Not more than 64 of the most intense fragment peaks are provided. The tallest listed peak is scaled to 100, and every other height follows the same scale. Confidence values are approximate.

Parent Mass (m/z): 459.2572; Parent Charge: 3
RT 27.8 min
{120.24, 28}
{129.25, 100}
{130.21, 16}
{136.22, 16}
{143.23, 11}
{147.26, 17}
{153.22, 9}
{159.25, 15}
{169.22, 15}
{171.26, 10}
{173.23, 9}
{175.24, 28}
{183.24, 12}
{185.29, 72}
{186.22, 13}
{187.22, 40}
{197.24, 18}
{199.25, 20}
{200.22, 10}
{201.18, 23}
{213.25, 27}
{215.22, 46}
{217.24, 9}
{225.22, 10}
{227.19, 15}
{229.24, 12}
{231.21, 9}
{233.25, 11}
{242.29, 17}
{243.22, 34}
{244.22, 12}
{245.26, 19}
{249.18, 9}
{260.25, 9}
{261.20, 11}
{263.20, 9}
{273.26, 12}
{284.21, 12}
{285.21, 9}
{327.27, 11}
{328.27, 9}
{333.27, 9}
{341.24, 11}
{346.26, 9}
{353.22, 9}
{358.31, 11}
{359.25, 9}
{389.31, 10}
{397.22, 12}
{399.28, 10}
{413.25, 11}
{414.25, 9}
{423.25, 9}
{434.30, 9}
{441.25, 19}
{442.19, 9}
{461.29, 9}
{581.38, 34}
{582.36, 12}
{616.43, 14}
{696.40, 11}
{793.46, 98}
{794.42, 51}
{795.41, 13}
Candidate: VLELKPDFTSAR - 99%
Mods: none | Elemental formula: C62H102N16O19 | Backbone bonds with an ion: 8 of 11 | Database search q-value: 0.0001 | Protein match: DnaJ homolog subfamily C member 3 (LOC413441, A0A7M7LPI2)
Fragment ions:
Imm-F 120.24
y1 175.24
a2 185.29
b2 213.25
y2-NH3 229.24
y3 333.27
y7^2+ 397.22
y4 434.30
y8^2+ 461.29
y5 581.38
y6 696.40
y7 793.46
y7 13C 794.42

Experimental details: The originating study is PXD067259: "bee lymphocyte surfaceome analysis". The sample originates from Apis mellifera. Sample details: material: hemocytes; extract: cell-surface tryptic shaving peptides. Digestion protease: trypsin. These are HCD spectra acquired on Orbitrap Exploris 240. Low-resolution MS/MS; allow 0.5 m/z on fragment masses.